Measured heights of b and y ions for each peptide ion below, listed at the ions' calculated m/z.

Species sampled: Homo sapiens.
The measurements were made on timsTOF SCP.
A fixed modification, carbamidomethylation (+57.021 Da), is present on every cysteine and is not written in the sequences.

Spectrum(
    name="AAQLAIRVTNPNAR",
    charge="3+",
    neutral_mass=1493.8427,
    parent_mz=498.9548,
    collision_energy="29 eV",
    peak_list=[(246.156, 43.2, "y2"), (271.140, 29.0, "b3"), (384.224, 22.2, "b4"), (455.261, 43.2, "b5"), (457.252, 28.7, "y4"), (464.260, 31.4, "y8^2"), (520.802, 41.4, "y9^2"), (556.320, 100.0, "y10^2"), (571.295, 20.7, "y5"), (612.862, 87.0, "y11^2"), (672.342, 46.5, "y6"), (676.891, 57.1, "y12^2"), (712.410, 21.3, "y13^2"), (724.446, 10.4, "b7"), (771.411, 17.5, "y7")]
)

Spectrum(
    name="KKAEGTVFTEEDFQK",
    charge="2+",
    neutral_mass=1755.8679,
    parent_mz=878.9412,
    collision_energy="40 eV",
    peak_list=[(422.240, 81.2, "y3"), (457.277, 76.0, "b4"), (537.267, 89.6, "y4"), (666.309, 100.0, "y5"), (714.414, 72.9, "b7"), (861.483, 63.5, "b8"), (896.400, 90.6, "y7"), (1043.468, 50.0, "y8")]
)

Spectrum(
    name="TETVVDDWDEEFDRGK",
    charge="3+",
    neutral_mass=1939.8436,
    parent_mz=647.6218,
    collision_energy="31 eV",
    peak_list=[(231.098, 87.1, "b2"), (332.145, 74.1, "b3"), (360.235, 25.0, "y3"), (431.214, 24.1, "b4"), (440.712, 49.6, "y7^2"), (475.262, 44.8, "y4"), (530.282, 9.5, "b5"), (591.265, 50.9, "y9^2"), (622.331, 46.1, "y5"), (706.292, 28.4, "y11^2"), (751.373, 37.9, "y6"), (755.826, 84.9, "y12^2"), (760.336, 41.8, "b7"), (805.360, 41.8, "y13^2"), (855.884, 100.0, "y14^2"), (880.416, 35.8, "y7"), (897.876, 53.9, "b15^2"), (920.405, 56.1, "y15^2"), (995.443, 22.4, "y8"), (1181.522, 19.0, "y9")]
)

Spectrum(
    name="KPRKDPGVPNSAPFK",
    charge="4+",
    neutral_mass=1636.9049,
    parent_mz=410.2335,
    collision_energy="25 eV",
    peak_list=[(294.181, 93.0, "y2"), (361.719, 81.0, "b6^2"), (391.234, 69.7, "y3"), (430.237, 62.0, "y8^2"), (439.764, 81.0, "b8^2"), (545.312, 71.1, "b10^2"), (549.303, 64.8, "y5"), (722.431, 100.0, "b6"), (779.452, 66.9, "b7"), (878.521, 21.1, "b8")]
)

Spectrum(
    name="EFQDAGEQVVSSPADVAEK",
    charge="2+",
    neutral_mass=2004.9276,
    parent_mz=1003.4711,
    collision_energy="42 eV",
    peak_list=[(277.118, 61.9, "b2"), (347.193, 100.0, "y3"), (405.177, 39.2, "b3"), (446.261, 80.1, "y4"), (520.204, 47.0, "b4"), (561.288, 60.8, "y5"), (591.241, 99.5, "b5"), (648.262, 24.3, "b6"), (729.378, 90.0, "y7"), (777.305, 75.1, "b7"), (816.410, 55.2, "y8"), (903.442, 31.5, "y9"), (905.364, 34.3, "b8"), (1002.510, 64.6, "y10"), (1004.432, 27.6, "b9"), (1101.579, 60.8, "y11"), (1103.500, 39.8, "b10"), (1190.532, 31.5, "b11"), (1229.637, 46.4, "y12"), (1415.701, 18.2, "y14")]
)

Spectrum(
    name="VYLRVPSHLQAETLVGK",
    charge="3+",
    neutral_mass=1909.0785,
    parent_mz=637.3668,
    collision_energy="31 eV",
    peak_list=[(416.287, 32.6, "y4"), (476.772, 60.5, "b8^2"), (517.334, 53.1, "y5"), (532.324, 51.7, "b4"), (533.314, 8.8, "b9^2"), (597.343, 93.2, "b10^2"), (631.393, 53.8, "b5"), (646.377, 53.1, "y6"), (697.383, 72.8, "b12^2"), (717.414, 64.0, "y7"), (747.907, 100.0, "b13^2"), (804.449, 87.7, "b14^2"), (815.477, 28.6, "b7"), (845.473, 42.2, "y8"), (952.536, 51.7, "b8"), (958.557, 18.4, "y9"), (1393.759, 6.1, "b12")]
)

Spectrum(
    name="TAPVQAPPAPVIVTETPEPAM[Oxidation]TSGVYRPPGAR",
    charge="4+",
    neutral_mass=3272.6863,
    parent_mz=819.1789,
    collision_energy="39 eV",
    peak_list=[(270.145, 63.8, "b3"), (400.230, 53.9, "y4"), (497.272, 49.6, "b5"), (497.283, 100.0, "y5"), (568.309, 57.5, "b6"), (654.330, 56.0, "y12^2"), (665.362, 55.3, "b7"), (738.375, 6.4, "y14^2"), (762.414, 32.6, "b8"), (802.896, 65.2, "y15^2"), (833.452, 41.8, "b9"), (851.422, 64.6, "y16^2"), (901.946, 64.6, "y17^2"), (966.468, 53.9, "y18^2"), (972.537, 19.2, "y9"), (1016.991, 73.0, "y19^2"), (1029.573, 60.3, "b11"), (1066.526, 7.8, "y20^2"), (1142.657, 48.9, "b12"), (1172.602, 62.4, "y22^2")]
)

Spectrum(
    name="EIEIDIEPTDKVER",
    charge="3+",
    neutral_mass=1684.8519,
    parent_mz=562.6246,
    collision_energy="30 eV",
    peak_list=[(304.162, 47.5, "y2"), (374.203, 85.8, "y6^2"), (403.230, 43.8, "y3"), (422.730, 100.0, "y7^2"), (487.251, 68.5, "y8^2"), (531.325, 37.0, "y4"), (543.793, 66.1, "y9^2"), (600.288, 5.6, "b5"), (601.307, 55.6, "y10^2"), (646.352, 43.8, "y5"), (657.849, 55.6, "y11^2"), (713.372, 59.9, "b6"), (722.370, 76.6, "y12^2"), (844.452, 54.3, "y7"), (973.495, 43.8, "y8"), (1086.579, 48.1, "y9")]
)

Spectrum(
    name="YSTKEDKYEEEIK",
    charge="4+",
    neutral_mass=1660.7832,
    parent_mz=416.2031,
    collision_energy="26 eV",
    peak_list=[(260.197, 100.0, "y2"), (389.239, 72.4, "y3"), (405.698, 78.4, "y6^2"), (426.709, 85.1, "b7^2"), (469.745, 93.3, "y7^2"), (508.240, 74.6, "b8^2"), (518.282, 79.1, "y4"), (591.780, 78.4, "y9^2"), (647.325, 7.5, "y5"), (758.346, 32.1, "b12^2"), (810.388, 34.3, "y6"), (852.410, 52.2, "b7"), (938.483, 57.5, "y7"), (1053.510, 70.2, "y8")]
)

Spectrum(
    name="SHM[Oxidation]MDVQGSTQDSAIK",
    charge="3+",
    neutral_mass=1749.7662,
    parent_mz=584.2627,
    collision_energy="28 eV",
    peak_list=[(372.134, 100.0, "b3"), (418.266, 71.1, "y4"), (533.293, 62.5, "y5"), (618.201, 53.1, "b5"), (661.352, 60.9, "y6"), (717.269, 17.2, "b6"), (762.399, 57.8, "y7"), (845.328, 66.4, "b7"), (849.431, 39.1, "y8"), (906.453, 48.4, "y9")]
)

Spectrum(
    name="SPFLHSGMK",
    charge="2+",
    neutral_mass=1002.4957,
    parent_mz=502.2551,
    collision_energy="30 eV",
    peak_list=[(332.160, 46.5, "b3"), (422.207, 100.0, "y4"), (445.245, 35.2, "b4"), (559.266, 87.1, "y5"), (582.303, 16.3, "b5"), (669.336, 30.2, "b6"), (672.350, 92.1, "y6"), (726.357, 52.0, "b7"), (819.418, 63.9, "y7"), (916.471, 47.5, "y8")]
)

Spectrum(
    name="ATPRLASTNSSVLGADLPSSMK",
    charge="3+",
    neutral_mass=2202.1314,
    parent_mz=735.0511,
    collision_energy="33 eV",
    peak_list=[(452.217, 25.0, "y4"), (500.265, 48.1, "b10^2"), (509.766, 100.0, "y10^2"), (543.781, 39.8, "b11^2"), (549.270, 36.6, "y5"), (559.300, 60.2, "y11^2"), (593.315, 37.5, "b12^2"), (610.367, 26.9, "b6"), (649.857, 30.6, "b13^2"), (662.354, 60.2, "y6"), (713.886, 38.9, "b15^2"), (771.400, 36.1, "b16^2"), (777.381, 30.1, "y7"), (798.447, 5.1, "b8"), (848.418, 30.1, "y8"), (905.440, 43.5, "y9"), (912.490, 34.7, "b9"), (999.522, 24.1, "b10"), (1016.031, 44.4, "y20^2"), (1018.524, 32.4, "y10"), (1086.554, 20.8, "b11"), (1185.622, 9.3, "b12")]
)